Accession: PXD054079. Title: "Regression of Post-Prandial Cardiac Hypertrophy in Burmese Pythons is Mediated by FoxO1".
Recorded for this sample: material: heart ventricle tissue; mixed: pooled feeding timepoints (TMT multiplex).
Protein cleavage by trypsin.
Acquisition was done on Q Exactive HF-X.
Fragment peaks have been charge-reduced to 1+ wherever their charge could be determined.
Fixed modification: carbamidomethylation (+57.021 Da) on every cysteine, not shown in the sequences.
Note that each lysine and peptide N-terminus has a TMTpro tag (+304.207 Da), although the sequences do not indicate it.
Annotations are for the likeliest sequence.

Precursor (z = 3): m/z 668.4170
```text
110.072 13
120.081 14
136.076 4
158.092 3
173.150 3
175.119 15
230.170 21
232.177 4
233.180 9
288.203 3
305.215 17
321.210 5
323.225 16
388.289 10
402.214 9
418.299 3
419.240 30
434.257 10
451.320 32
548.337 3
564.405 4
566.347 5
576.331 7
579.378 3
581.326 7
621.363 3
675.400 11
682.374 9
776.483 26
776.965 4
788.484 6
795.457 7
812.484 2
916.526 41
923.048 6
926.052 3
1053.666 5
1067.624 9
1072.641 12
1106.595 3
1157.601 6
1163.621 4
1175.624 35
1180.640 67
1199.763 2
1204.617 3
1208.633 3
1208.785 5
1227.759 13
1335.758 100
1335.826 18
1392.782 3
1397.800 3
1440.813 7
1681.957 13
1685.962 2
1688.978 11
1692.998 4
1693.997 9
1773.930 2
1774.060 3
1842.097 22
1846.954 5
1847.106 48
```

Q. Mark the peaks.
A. y1 = 451.32, y2 = 566.35, y4 = 776.48, y5 = 1208.79, b1 = 434.26, b2 = 581.33, b3 = 682.37, b4 = 795.46, b5 = 1227.76, b8++ = 776.97, y2-H2O = 548.34, a5 = 1199.76, F immonium = 120.08, cleaved tag = 305.22

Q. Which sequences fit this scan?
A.
#1 EFTIKPLDK, probability 0.99

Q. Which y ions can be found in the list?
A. y1, y2, y4 and y5.

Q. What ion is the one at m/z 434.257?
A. Identity of m/z 434.257: b1 - the first residue (E), charge 1+.